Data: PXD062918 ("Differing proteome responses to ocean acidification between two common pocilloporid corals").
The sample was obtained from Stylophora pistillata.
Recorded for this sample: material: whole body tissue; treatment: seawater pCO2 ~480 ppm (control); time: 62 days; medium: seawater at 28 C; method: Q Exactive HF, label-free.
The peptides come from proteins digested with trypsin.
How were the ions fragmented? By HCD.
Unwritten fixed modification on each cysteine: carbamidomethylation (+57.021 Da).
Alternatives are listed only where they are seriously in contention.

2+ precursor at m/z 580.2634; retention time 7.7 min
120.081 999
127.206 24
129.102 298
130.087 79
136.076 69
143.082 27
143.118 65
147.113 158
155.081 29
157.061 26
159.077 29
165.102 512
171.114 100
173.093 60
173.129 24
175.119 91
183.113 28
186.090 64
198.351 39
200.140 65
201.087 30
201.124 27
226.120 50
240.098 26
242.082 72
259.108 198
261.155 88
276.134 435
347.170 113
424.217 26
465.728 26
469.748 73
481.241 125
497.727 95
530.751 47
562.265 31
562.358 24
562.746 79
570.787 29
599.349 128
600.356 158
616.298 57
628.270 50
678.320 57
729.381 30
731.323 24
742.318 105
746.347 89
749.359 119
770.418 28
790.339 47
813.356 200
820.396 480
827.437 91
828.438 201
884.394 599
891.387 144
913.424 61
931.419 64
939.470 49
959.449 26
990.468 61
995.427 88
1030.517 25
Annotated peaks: 147.11 y1 +K, 261.16 y2 +N, 424.22 y3 +Y, 481.24 y4 +G, 628.27 y5 +M[Oxidation], 742.32 y6 +N, 813.36 y7 +A, 884.39 y8 +A, 276.13 b2 +FQ, 347.17 b3 +A, 129.10 y1-18, 130.09 y1-17, 678.32 y6-64, 749.36 y7-64, 820.40 y8-64, 995.43 y9-17, 259.11 b2-17, 143.08 internal AA, 120.08 immonium F, 136.08 immonium Y
Sequence: FQAANM[Oxidation]GYNK [near certain]
Mods: oxidation on M6
Elemental formula: C50H74N14O16S
Precursor mass error: -0.5 ppm
Intensity explained: 59%
Bonds covered: 8 of 9
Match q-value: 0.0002
Source protein: Receptor-type tyrosine-protein phosphatase delta (Ptprd, A0A2B4RWI7)
Stretches of unproven order: F1-Q2